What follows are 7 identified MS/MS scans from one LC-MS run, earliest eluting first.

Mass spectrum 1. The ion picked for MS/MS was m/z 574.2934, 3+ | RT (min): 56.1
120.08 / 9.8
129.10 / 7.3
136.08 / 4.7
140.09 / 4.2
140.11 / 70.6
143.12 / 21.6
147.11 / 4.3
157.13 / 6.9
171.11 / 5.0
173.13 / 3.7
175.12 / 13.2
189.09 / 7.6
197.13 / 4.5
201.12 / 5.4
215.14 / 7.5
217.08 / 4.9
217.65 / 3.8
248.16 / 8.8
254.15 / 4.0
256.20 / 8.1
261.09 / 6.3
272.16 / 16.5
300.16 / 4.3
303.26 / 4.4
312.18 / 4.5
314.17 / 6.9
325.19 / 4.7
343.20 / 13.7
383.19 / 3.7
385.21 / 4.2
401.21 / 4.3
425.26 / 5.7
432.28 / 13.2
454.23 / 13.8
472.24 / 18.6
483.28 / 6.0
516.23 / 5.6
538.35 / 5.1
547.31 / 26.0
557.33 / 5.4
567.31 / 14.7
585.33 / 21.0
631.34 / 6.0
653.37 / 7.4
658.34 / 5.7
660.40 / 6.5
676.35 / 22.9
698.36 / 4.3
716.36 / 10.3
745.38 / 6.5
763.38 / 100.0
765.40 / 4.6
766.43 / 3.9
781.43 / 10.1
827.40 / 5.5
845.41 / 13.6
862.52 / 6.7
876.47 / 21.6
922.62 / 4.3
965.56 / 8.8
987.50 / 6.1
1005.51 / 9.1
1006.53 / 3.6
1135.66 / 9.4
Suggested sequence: SK[+56.0262]AELMEISEDK[+56.0262]TK, 90%
Share of listed intensity explained: 60%
Measured neutral mass: 1719.858 Da
Order not fixed by the main ion series: S1-K2
Matched peaks:
120.08 / 9.8 "none"
129.10 / 7.3 "y1-H2O"
136.08 / 4.7 "none"
140.09 / 4.2 "none"
140.11 / 70.6 "none"
143.12 / 21.6 "none"
147.11 / 4.3 "y1"
157.13 / 6.9 "none"
171.11 / 5.0 "none"
173.13 / 3.7 "internal IS-CO"
175.12 / 13.2 "none"
189.09 / 7.6 "internal SE-CO"
197.13 / 4.5 "none"
201.12 / 5.4 "internal IS"
215.14 / 7.5 "none"
217.08 / 4.9 "internal SE"
217.65 / 3.8 "none"
248.16 / 8.8 "y2"
254.15 / 4.0 "b2-H2O"
256.20 / 8.1 "none"
261.09 / 6.3 "internal ME"
272.16 / 16.5 "b2"
300.16 / 4.3 "internal DK[+56.0262]"
303.26 / 4.4 "none"
312.18 / 4.5 "none"
314.17 / 6.9 "internal AEL"
325.19 / 4.7 "b3-H2O"
343.20 / 13.7 "b3"
383.19 / 3.7 "internal DK[+56.0262]T-H2O"
385.21 / 4.2 "internal K[+56.0262]AE"
401.21 / 4.3 "internal DK[+56.0262]T"
425.26 / 5.7 "none"
432.28 / 13.2 "y3"
454.23 / 13.8 "b4-H2O"
472.24 / 18.6 "b4"
483.28 / 6.0 "none"
516.23 / 5.6 "internal SEDK[+56.0262]"
538.35 / 5.1 "none"
547.31 / 26.0 "y4"
557.33 / 5.4 "a5"
567.31 / 14.7 "b5-H2O"
585.33 / 21.0 "b5"
631.34 / 6.0 "none"
653.37 / 7.4 "none"
658.34 / 5.7 "y5-H2O"
660.40 / 6.5 "none"
676.35 / 22.9 "y5"
698.36 / 4.3 "b6-H2O"
716.36 / 10.3 "none"
745.38 / 6.5 "none"
763.38 / 100.0 "y6"
765.40 / 4.6 "none"
766.43 / 3.9 "none"
781.43 / 10.1 "none"
827.40 / 5.5 "b7-H2O"
845.41 / 13.6 "b7"
862.52 / 6.7 "none"
876.47 / 21.6 "y7"
922.62 / 4.3 "none"
965.56 / 8.8 "none"
987.50 / 6.1 "y8-H2O"
1005.51 / 9.1 "y8"
1006.53 / 3.6 "none"
1135.66 / 9.4 "none"

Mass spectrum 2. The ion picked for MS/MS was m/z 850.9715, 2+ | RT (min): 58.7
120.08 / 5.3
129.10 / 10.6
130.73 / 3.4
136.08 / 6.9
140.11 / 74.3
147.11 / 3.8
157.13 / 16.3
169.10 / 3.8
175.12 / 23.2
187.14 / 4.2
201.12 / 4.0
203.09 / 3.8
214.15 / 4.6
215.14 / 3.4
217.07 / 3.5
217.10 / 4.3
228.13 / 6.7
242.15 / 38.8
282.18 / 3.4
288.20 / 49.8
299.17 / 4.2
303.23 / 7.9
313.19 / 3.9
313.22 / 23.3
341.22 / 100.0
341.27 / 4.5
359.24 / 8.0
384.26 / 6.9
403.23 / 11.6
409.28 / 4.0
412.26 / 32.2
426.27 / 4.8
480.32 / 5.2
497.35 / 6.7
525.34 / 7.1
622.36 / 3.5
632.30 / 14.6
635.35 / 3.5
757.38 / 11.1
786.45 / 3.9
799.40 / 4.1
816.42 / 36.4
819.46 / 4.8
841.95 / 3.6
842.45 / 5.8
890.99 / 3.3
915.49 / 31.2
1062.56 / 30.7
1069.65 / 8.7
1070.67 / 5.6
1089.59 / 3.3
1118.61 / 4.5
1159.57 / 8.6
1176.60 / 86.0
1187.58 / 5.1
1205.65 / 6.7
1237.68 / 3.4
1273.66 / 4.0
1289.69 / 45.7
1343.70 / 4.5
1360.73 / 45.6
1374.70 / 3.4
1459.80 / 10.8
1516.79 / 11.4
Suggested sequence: K[+56.0262]GVAINFVK[+56.0262]NDDIR, 90%
Share of listed intensity explained: 74%
Measured neutral mass: 1699.928 Da
Order not fixed by the main ion series: K1-G2, N10-D11
Matched peaks:
120.08 / 5.3 "Imm-F"
129.10 / 10.6 "none"
130.73 / 3.4 "none"
136.08 / 6.9 "none"
140.11 / 74.3 "none"
147.11 / 3.8 "none"
157.13 / 16.3 "a1"
169.10 / 3.8 "none"
175.12 / 23.2 "y1"
187.14 / 4.2 "none"
201.12 / 4.0 "none"
203.09 / 3.8 "none"
214.15 / 4.6 "a2"
215.14 / 3.4 "none"
217.07 / 3.5 "none"
217.10 / 4.3 "none"
228.13 / 6.7 "internal IN"
242.15 / 38.8 "b2"
282.18 / 3.4 "none"
288.20 / 49.8 "y2"
299.17 / 4.2 "internal K[+56.0262]N"
303.23 / 7.9 "none"
313.19 / 3.9 "none"
313.22 / 23.3 "a3"
341.22 / 100.0 "b3"
341.27 / 4.5 "none"
359.24 / 8.0 "none"
384.26 / 6.9 "a4"
403.23 / 11.6 "y3"
409.28 / 4.0 "none"
412.26 / 32.2 "b4"
426.27 / 4.8 "none"
480.32 / 5.2 "none"
497.35 / 6.7 "a5"
525.34 / 7.1 "b5"
622.36 / 3.5 "b6-NH3"
632.30 / 14.6 "y5"
635.35 / 3.5 "none"
757.38 / 11.1 "none"
786.45 / 3.9 "b7"
799.40 / 4.1 "y6-NH3"
816.42 / 36.4 "y6"
819.46 / 4.8 "none"
841.95 / 3.6 "none"
842.45 / 5.8 "precursor-NH3++"
890.99 / 3.3 "none"
915.49 / 31.2 "y7"
1062.56 / 30.7 "y8"
1069.65 / 8.7 "b9"
1070.67 / 5.6 "none"
1089.59 / 3.3 "none"
1118.61 / 4.5 "none"
1159.57 / 8.6 "y9-NH3"
1176.60 / 86.0 "y9"
1187.58 / 5.1 "none"
1205.65 / 6.7 "none"
1237.68 / 3.4 "none"
1273.66 / 4.0 "none"
1289.69 / 45.7 "y10"
1343.70 / 4.5 "y11-NH3"
1360.73 / 45.6 "y11"
1374.70 / 3.4 "none"
1459.80 / 10.8 "y12"
1516.79 / 11.4 "none"

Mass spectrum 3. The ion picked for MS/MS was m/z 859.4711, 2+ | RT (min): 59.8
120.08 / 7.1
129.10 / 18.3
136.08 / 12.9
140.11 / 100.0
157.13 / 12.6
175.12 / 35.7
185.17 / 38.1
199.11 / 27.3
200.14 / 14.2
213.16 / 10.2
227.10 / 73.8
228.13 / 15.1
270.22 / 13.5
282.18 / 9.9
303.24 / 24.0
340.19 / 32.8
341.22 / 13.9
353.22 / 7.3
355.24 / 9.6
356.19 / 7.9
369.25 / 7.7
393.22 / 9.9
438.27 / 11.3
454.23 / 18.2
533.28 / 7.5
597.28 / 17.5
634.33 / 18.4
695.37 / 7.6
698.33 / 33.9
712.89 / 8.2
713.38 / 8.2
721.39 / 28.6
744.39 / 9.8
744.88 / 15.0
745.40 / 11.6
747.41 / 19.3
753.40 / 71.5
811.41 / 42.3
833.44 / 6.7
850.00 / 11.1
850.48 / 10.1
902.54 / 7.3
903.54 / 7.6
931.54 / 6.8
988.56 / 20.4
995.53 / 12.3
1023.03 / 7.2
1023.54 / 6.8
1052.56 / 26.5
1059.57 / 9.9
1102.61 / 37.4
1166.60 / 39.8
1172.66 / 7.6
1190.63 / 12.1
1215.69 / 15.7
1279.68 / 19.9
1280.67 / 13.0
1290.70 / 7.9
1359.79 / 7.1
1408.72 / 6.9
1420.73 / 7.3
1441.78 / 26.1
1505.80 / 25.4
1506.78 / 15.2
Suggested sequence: VIPELNGK[+56.0262]LTGM[+15.9949]AFR, 90%
Share of listed intensity explained: 53%
Measured neutral mass: 1716.928 Da
Order not fixed by the main ion series: V1-I2, G11-M12, A13-F14
Matched peaks:
120.08 / 7.1 "Imm-F"
129.10 / 18.3 "none"
136.08 / 12.9 "none"
140.11 / 100.0 "none"
157.13 / 12.6 "none"
175.12 / 35.7 "y1"
185.17 / 38.1 "a2"
199.11 / 27.3 "none"
200.14 / 14.2 "none"
213.16 / 10.2 "b2"
227.10 / 73.8 "none"
228.13 / 15.1 "none"
270.22 / 13.5 "none"
282.18 / 9.9 "none"
303.24 / 24.0 "none"
340.19 / 32.8 "internal IPE"
341.22 / 13.9 "none"
353.22 / 7.3 "none"
355.24 / 9.6 "internal GK[+56.0262]L"
356.19 / 7.9 "internal NGK[+56.0262]"
369.25 / 7.7 "none"
393.22 / 9.9 "y3"
438.27 / 11.3 "none"
454.23 / 18.2 "none"
533.28 / 7.5 "y5-CH4SO"
597.28 / 17.5 "y5"
634.33 / 18.4 "y6-CH4SO"
695.37 / 7.6 "internal PELNGK[+56.0262]"
698.33 / 33.9 "y6"
712.89 / 8.2 "none"
713.38 / 8.2 "none"
721.39 / 28.6 "y13-CH4SO++"
744.39 / 9.8 "y13-H2O++"
744.88 / 15.0 "y13-NH3++"
745.40 / 11.6 "none"
747.41 / 19.3 "none"
753.40 / 71.5 "y13++"
811.41 / 42.3 "y7"
833.44 / 6.7 "none"
850.00 / 11.1 "none"
850.48 / 10.1 "none"
902.54 / 7.3 "none"
903.54 / 7.6 "none"
931.54 / 6.8 "y8-CH4SO"
988.56 / 20.4 "y9-CH4SO"
995.53 / 12.3 "y8"
1023.03 / 7.2 "none"
1023.54 / 6.8 "none"
1052.56 / 26.5 "y9"
1059.57 / 9.9 "none"
1102.61 / 37.4 "y10-CH4SO"
1166.60 / 39.8 "y10"
1172.66 / 7.6 "none"
1190.63 / 12.1 "none"
1215.69 / 15.7 "y11-CH4SO"
1279.68 / 19.9 "y11"
1280.67 / 13.0 "none"
1290.70 / 7.9 "none"
1359.79 / 7.1 "none"
1408.72 / 6.9 "y12"
1420.73 / 7.3 "none"
1441.78 / 26.1 "y13-CH4SO"
1505.80 / 25.4 "y13"
1506.78 / 15.2 "none"

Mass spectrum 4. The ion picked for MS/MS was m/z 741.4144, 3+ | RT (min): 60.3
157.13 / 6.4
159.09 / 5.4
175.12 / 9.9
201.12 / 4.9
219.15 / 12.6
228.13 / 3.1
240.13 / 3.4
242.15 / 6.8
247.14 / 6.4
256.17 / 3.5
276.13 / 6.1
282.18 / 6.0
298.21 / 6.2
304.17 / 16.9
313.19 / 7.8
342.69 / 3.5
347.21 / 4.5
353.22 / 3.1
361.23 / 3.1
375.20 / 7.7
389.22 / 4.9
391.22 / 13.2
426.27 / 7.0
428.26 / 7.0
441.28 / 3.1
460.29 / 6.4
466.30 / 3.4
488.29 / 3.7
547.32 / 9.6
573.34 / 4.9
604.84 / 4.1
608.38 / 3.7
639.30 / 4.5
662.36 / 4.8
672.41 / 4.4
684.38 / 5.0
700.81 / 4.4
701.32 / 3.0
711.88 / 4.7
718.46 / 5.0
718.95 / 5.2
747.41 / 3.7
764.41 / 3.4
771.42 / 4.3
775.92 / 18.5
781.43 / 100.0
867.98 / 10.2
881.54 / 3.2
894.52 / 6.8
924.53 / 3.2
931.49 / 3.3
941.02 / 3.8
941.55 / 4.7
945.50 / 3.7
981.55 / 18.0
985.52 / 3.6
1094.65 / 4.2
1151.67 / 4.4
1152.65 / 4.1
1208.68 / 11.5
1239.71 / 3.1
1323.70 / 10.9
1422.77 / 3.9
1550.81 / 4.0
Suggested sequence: VFGALK[+56.0262]GAVDGGLSIPHSTK[+56.0262]R, 90%
Share of listed intensity explained: 76%
Measured neutral mass: 2221.221 Da
Order not fixed by the main ion series: V1-F2, G12-L13, T19-K20
Matched peaks:
157.13 / 6.4 "none"
159.09 / 5.4 "none"
175.12 / 9.9 "y1"
201.12 / 4.9 "internal LS"
219.15 / 12.6 "a2"
228.13 / 3.1 "internal GAV"
240.13 / 3.4 "none"
242.15 / 6.8 "internal K[+56.0262]G"
247.14 / 6.4 "b2"
256.17 / 3.5 "none"
276.13 / 6.1 "internal FGA"
282.18 / 6.0 "none"
298.21 / 6.2 "internal LK[+56.0262]"
304.17 / 16.9 "b3"
313.19 / 7.8 "internal K[+56.0262]GA"
342.69 / 3.5 "y5++"
347.21 / 4.5 "a4"
353.22 / 3.1 "none"
361.23 / 3.1 "none"
375.20 / 7.7 "b4"
389.22 / 4.9 "internal FGAL"
391.22 / 13.2 "y6++"
426.27 / 7.0 "internal GALK[+56.0262]"
428.26 / 7.0 "none"
441.28 / 3.1 "none"
460.29 / 6.4 "y3"
466.30 / 3.4 "none"
488.29 / 3.7 "b5"
547.32 / 9.6 "y4"
573.34 / 4.9 "none"
604.84 / 4.1 "y11++"
608.38 / 3.7 "none"
639.30 / 4.5 "none"
662.36 / 4.8 "y12++"
672.41 / 4.4 "b6"
684.38 / 5.0 "y5"
700.81 / 4.4 "none"
701.32 / 3.0 "none"
711.88 / 4.7 "y13++"
718.46 / 5.0 "none"
718.95 / 5.2 "none"
747.41 / 3.7 "y14++"
764.41 / 3.4 "y6-NH3"
771.42 / 4.3 "none"
775.92 / 18.5 "y15++"
781.43 / 100.0 "y6"
867.98 / 10.2 "y16++"
881.54 / 3.2 "none"
894.52 / 6.8 "y7"
924.53 / 3.2 "y17++"
931.49 / 3.3 "none"
941.02 / 3.8 "none"
941.55 / 4.7 "none"
945.50 / 3.7 "none"
981.55 / 18.0 "y8"
985.52 / 3.6 "none"
1094.65 / 4.2 "none"
1151.67 / 4.4 "y10"
1152.65 / 4.1 "none"
1208.68 / 11.5 "y11"
1239.71 / 3.1 "none"
1323.70 / 10.9 "y12"
1422.77 / 3.9 "y13"
1550.81 / 4.0 "y15"

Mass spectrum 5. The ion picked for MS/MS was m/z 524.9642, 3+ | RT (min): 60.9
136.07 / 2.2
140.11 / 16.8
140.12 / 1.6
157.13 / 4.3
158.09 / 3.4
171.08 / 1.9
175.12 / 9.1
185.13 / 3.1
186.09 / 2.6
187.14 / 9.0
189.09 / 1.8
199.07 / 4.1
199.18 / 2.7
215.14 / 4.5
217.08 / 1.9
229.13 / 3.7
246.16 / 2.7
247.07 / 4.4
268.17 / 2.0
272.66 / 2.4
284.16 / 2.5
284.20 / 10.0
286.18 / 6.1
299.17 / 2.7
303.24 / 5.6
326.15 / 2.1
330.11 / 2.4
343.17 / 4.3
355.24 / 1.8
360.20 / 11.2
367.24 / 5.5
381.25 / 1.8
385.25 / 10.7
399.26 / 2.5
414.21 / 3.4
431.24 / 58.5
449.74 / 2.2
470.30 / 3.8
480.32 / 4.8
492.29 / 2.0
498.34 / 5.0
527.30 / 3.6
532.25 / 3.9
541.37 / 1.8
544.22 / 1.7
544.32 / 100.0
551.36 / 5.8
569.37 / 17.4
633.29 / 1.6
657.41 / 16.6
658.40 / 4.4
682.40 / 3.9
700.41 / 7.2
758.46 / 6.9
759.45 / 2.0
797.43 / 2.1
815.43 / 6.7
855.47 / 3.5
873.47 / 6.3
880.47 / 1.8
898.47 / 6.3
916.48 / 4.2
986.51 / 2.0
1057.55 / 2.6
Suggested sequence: VK[+56.0262]TLAMDTILANAR, 85% / something else, 15%
Share of listed intensity explained: 86%
Measured neutral mass: 1571.871 Da
Order not fixed by the main ion series: V1-K2, L4-A5
Matched peaks:
136.07 / 2.2 "none"
140.11 / 16.8 "none"
140.12 / 1.6 "none"
157.13 / 4.3 "internal LA-CO"
158.09 / 3.4 "y1-NH3"
171.08 / 1.9 "none"
175.12 / 9.1 "y1"
185.13 / 3.1 "internal LA"
186.09 / 2.6 "internal AN"
187.14 / 9.0 "internal TL-CO"
189.09 / 1.8 "internal DT-CO"
199.07 / 4.1 "internal DT-H2O"
199.18 / 2.7 "none"
215.14 / 4.5 "internal TL"
217.08 / 1.9 "internal DT"
229.13 / 3.7 "y2-NH3"
246.16 / 2.7 "y2"
247.07 / 4.4 "internal MD"
268.17 / 2.0 "internal K[+56.0262]T-H2O"
272.66 / 2.4 "y5++"
284.16 / 2.5 "none"
284.20 / 10.0 "b2"
286.18 / 6.1 "internal K[+56.0262]T"
299.17 / 2.7 "internal LAN"
303.24 / 5.6 "none"
326.15 / 2.1 "none"
330.11 / 2.4 "none"
343.17 / 4.3 "y3-NH3"
355.24 / 1.8 "none"
360.20 / 11.2 "y3"
367.24 / 5.5 "b3-H2O"
381.25 / 1.8 "internal K[+56.0262]TL-H2O"
385.25 / 10.7 "b3"
399.26 / 2.5 "internal K[+56.0262]TL"
414.21 / 3.4 "y4-NH3"
431.24 / 58.5 "y4"
449.74 / 2.2 "b8-H2O++"
470.30 / 3.8 "internal K[+56.0262]TLA"
480.32 / 4.8 "b4-H2O"
492.29 / 2.0 "none"
498.34 / 5.0 "none"
527.30 / 3.6 "y5-NH3"
532.25 / 3.9 "none"
541.37 / 1.8 "a5"
544.22 / 1.7 "none"
544.32 / 100.0 "y5"
551.36 / 5.8 "b5-H2O"
569.37 / 17.4 "b5"
633.29 / 1.6 "none"
657.41 / 16.6 "y6"
658.40 / 4.4 "none"
682.40 / 3.9 "b6-H2O"
700.41 / 7.2 "b6"
758.46 / 6.9 "y7"
759.45 / 2.0 "none"
797.43 / 2.1 "b7-H2O"
815.43 / 6.7 "b7"
855.47 / 3.5 "y8-H2O"
873.47 / 6.3 "y8"
880.47 / 1.8 "none"
898.47 / 6.3 "b8-H2O"
916.48 / 4.2 "b8"
986.51 / 2.0 "y9-H2O"
1057.55 / 2.6 "y10-H2O"

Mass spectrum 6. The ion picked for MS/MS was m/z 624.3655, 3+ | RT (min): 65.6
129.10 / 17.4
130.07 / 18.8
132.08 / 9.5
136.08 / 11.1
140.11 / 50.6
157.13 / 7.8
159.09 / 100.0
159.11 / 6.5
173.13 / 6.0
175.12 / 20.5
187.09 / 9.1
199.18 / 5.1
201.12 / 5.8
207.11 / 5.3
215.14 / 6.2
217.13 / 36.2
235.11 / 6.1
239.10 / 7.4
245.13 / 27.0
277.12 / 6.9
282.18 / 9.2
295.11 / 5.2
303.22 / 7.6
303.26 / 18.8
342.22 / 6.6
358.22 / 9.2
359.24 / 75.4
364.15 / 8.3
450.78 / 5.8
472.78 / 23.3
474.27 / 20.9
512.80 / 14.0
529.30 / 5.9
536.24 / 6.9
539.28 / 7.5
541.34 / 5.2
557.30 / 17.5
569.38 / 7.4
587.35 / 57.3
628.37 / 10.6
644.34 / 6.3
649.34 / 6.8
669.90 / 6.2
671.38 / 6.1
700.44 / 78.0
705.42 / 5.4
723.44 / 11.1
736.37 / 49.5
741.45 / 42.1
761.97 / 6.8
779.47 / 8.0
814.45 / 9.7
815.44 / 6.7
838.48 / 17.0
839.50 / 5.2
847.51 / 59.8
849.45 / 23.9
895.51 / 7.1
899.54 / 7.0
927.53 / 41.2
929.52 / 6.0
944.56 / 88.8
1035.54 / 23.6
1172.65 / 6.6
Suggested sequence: IGIKESLWPFLIDK[+56.0262]R, 90%
Share of listed intensity explained: 61%
Measured neutral mass: 1870.075 Da
Order not fixed by the main ion series: I1-E5
Matched peaks:
129.10 / 17.4 "none"
130.07 / 18.8 "none"
132.08 / 9.5 "none"
136.08 / 11.1 "none"
140.11 / 50.6 "none"
157.13 / 7.8 "none"
159.09 / 100.0 "Imm-W"
159.11 / 6.5 "none"
173.13 / 6.0 "internal SL-CO"
175.12 / 20.5 "y1"
187.09 / 9.1 "none"
199.18 / 5.1 "none"
201.12 / 5.8 "internal SL"
207.11 / 5.3 "none"
215.14 / 6.2 "none"
217.13 / 36.2 "internal PF-CO"
235.11 / 6.1 "none"
239.10 / 7.4 "none"
245.13 / 27.0 "internal PF"
277.12 / 6.9 "none"
282.18 / 9.2 "none"
295.11 / 5.2 "none"
303.22 / 7.6 "none"
303.26 / 18.8 "none"
342.22 / 6.6 "y2-NH3"
358.22 / 9.2 "internal PFL"
359.24 / 75.4 "y2"
364.15 / 8.3 "none"
450.78 / 5.8 "none"
472.78 / 23.3 "y7++"
474.27 / 20.9 "y3"
512.80 / 14.0 "b9++"
529.30 / 5.9 "none"
536.24 / 6.9 "none"
539.28 / 7.5 "none"
541.34 / 5.2 "b5"
557.30 / 17.5 "none"
569.38 / 7.4 "none"
587.35 / 57.3 "y4"
628.37 / 10.6 "b6"
644.34 / 6.3 "none"
649.34 / 6.8 "none"
669.90 / 6.2 "none"
671.38 / 6.1 "none"
700.44 / 78.0 "y5"
705.42 / 5.4 "none"
723.44 / 11.1 "b7-H2O"
736.37 / 49.5 "none"
741.45 / 42.1 "b7"
761.97 / 6.8 "none"
779.47 / 8.0 "none"
814.45 / 9.7 "none"
815.44 / 6.7 "none"
838.48 / 17.0 "none"
839.50 / 5.2 "none"
847.51 / 59.8 "y6"
849.45 / 23.9 "none"
895.51 / 7.1 "none"
899.54 / 7.0 "a8"
927.53 / 41.2 "b8"
929.52 / 6.0 "none"
944.56 / 88.8 "y7"
1035.54 / 23.6 "none"
1172.65 / 6.6 "none"

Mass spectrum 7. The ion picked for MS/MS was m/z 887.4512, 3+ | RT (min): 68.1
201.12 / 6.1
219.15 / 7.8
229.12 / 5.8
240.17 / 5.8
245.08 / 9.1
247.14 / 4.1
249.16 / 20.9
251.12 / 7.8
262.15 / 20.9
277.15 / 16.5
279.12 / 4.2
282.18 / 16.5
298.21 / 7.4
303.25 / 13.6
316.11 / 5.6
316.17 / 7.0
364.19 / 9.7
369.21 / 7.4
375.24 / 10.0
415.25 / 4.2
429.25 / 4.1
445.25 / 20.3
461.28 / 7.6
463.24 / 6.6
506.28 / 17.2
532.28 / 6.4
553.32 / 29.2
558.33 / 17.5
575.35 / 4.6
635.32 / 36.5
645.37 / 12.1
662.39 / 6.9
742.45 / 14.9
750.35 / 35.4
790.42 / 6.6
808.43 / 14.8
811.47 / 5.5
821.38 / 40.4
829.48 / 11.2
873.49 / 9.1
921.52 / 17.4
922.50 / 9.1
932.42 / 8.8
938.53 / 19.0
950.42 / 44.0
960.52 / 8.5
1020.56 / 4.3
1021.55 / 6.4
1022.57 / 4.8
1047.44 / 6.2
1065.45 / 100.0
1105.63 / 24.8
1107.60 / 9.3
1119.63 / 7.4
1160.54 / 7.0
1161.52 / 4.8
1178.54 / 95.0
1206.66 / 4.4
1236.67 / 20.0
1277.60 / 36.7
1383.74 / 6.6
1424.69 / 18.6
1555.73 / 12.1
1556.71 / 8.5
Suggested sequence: YLSPK[+56.0262]YIK[+56.0262]MFVLDEADEMLSR, 85% / something else, 15%
Share of listed intensity explained: 86%
Measured neutral mass: 2659.332 Da
Order not fixed by the main ion series: Y1-L2, P4-K5, S20-R21
Matched peaks:
201.12 / 6.1 "internal LS"
219.15 / 7.8 "internal FV-CO"
229.12 / 5.8 "internal LD"
240.17 / 5.8 "none"
245.08 / 9.1 "internal DE"
247.14 / 4.1 "internal FV"
249.16 / 20.9 "a2"
251.12 / 7.8 "internal MF-CO"
262.15 / 20.9 "y2"
277.15 / 16.5 "b2"
279.12 / 4.2 "internal MF"
282.18 / 16.5 "internal PK[+56.0262]"
298.21 / 7.4 "internal IK[+56.0262]"
303.25 / 13.6 "none"
316.11 / 5.6 "internal DEA"
316.17 / 7.0 "internal K[+56.0262]M"
364.19 / 9.7 "b3"
369.21 / 7.4 "internal SPK[+56.0262]"
375.24 / 10.0 "y3"
415.25 / 4.2 "none"
429.25 / 4.1 "internal IK[+56.0262]M"
445.25 / 20.3 "internal PK[+56.0262]Y"
461.28 / 7.6 "internal K[+56.0262]YI"
463.24 / 6.6 "internal K[+56.0262]MF"
506.28 / 17.2 "y4"
532.28 / 6.4 "internal SPK[+56.0262]Y"
553.32 / 29.2 "b8++"
558.33 / 17.5 "internal PK[+56.0262]YI"
575.35 / 4.6 "none"
635.32 / 36.5 "y5"
645.37 / 12.1 "b5"
662.39 / 6.9 "none"
742.45 / 14.9 "internal PK[+56.0262]YIK[+56.0262]"
750.35 / 35.4 "y6"
790.42 / 6.6 "b6-H2O"
808.43 / 14.8 "b6"
811.47 / 5.5 "none"
821.38 / 40.4 "y7"
829.48 / 11.2 "none"
873.49 / 9.1 "internal PK[+56.0262]YIK[+56.0262]M"
921.52 / 17.4 "b7"
922.50 / 9.1 "none"
932.42 / 8.8 "y8-H2O"
938.53 / 19.0 "none"
950.42 / 44.0 "y8"
960.52 / 8.5 "none"
1020.56 / 4.3 "none"
1021.55 / 6.4 "none"
1022.57 / 4.8 "none"
1047.44 / 6.2 "y9-H2O"
1065.45 / 100.0 "y9"
1105.63 / 24.8 "b8"
1107.60 / 9.3 "none"
1119.63 / 7.4 "none"
1160.54 / 7.0 "y10-H2O"
1161.52 / 4.8 "y10-NH3"
1178.54 / 95.0 "y10"
1206.66 / 4.4 "none"
1236.67 / 20.0 "b9"
1277.60 / 36.7 "y11"
1383.74 / 6.6 "b10"
1424.69 / 18.6 "y12"
1555.73 / 12.1 "y13"
1556.71 / 8.5 "none"

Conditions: Organism: Homo sapiens. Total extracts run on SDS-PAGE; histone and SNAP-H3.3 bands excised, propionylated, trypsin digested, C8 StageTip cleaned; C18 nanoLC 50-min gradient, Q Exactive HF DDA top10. Sample conditions: strain: U2OS; material: cells (histone gel bands from total extract). The peptides result from digestion with trypsin. Recorded with HCD fragmentation (instrument: Q Exactive HF).